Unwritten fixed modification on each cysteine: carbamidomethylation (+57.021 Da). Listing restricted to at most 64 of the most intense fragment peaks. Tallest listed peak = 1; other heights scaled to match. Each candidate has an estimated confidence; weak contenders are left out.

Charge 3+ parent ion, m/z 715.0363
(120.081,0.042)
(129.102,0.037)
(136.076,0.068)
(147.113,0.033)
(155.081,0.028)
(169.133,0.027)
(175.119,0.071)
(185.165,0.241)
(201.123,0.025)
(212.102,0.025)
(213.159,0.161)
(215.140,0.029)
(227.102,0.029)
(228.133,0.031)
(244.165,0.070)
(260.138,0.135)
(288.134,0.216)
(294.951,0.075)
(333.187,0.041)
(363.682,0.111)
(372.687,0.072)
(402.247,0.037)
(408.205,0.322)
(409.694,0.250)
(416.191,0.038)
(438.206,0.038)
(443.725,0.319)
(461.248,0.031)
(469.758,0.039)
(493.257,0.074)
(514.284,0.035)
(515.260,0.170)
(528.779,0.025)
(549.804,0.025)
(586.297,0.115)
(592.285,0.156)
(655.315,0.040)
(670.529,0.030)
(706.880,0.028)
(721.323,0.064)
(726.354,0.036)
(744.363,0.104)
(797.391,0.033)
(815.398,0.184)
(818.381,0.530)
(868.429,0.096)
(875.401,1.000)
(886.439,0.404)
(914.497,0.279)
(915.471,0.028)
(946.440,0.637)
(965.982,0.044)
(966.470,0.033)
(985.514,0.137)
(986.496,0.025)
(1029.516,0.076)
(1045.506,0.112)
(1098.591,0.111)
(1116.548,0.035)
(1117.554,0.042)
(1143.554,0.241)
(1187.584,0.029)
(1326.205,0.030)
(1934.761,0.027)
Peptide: VLPGGGFVASAAAVAGPEMQTGR [99%]
Calculated mass: 2142.0892 Da
Precursor mass error: -1.0 ppm
Intensity explained: 54%
Protein match: EGF-containing fibulin-like extracellular matrix protein 1 (EFEMP1, Q12805)
Species: Homo sapiens
Fragment assignments:
175.119 → y1
333.187 → y3
461.248 → y4
592.285 → y5
721.323 → y6
818.381 → y7
409.694 → y7²⁺
875.401 → y8
438.206 → y8²⁺
946.440 → y9
1045.506 → y10
1116.548 → y11
1187.584 → y12
965.982 → y21²⁺
213.159 → b2
1098.591 → b13
288.134 → y5-NH3²⁺
185.165 → a2
155.081 → int(PG)
212.102 → int(PGG)
227.102 → int(PE)
228.133 → int(VAG)
416.191 → int(PGGGF)
515.260 → int(PGGGFV)
120.081 → Imm-F
1117.554 → y11 M+1

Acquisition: The sample was sourced from Homo sapiens. How were the ions fragmented? By HCD.